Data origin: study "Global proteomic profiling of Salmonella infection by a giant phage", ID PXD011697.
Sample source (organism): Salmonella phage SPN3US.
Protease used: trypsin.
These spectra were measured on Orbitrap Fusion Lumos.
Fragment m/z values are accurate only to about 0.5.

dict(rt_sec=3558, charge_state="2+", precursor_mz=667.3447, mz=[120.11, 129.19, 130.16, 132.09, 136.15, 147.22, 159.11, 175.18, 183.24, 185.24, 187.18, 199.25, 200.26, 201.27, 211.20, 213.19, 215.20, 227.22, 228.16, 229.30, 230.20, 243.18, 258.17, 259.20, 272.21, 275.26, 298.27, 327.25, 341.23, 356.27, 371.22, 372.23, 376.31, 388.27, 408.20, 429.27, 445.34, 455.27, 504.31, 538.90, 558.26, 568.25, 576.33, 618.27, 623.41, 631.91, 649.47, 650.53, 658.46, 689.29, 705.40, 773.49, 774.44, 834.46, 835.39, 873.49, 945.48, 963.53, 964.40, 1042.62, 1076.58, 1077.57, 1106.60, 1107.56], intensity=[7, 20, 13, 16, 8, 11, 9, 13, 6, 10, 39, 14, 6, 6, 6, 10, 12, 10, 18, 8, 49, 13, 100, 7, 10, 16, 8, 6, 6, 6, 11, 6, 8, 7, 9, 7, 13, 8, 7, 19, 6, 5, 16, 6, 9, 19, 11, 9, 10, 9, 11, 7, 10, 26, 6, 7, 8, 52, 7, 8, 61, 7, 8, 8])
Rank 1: AWLEEEMGIKK (confidence 0.99)
Modified residues: none; Chemical formula: C60H96N14O18S; Monoisotopic mass: 1332.6748 Da; Intensity explained: 54%; Bond coverage: 10 of 10; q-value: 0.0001
Marked peaks: 129.19 = y_1-H2O, 147.22 = y_1, 159.11 = immonium W, 230.20 = a_2, 258.17 = b_2, 275.26 = y_2, 371.22 = b_3, 388.27 = y_3, 445.34 = y_4, 538.90 = y_9²⁺, 576.33 = y_5, 631.91 = y_10²⁺, 658.46 = precursor-H2O²⁺, 705.40 = y_6, 834.46 = y_7, 835.39 = y_7 13C, 945.48 = y_8-H2O, 963.53 = y_8, 964.40 = y_8 13C, 1076.58 = y_9, 1077.57 = y_9 13C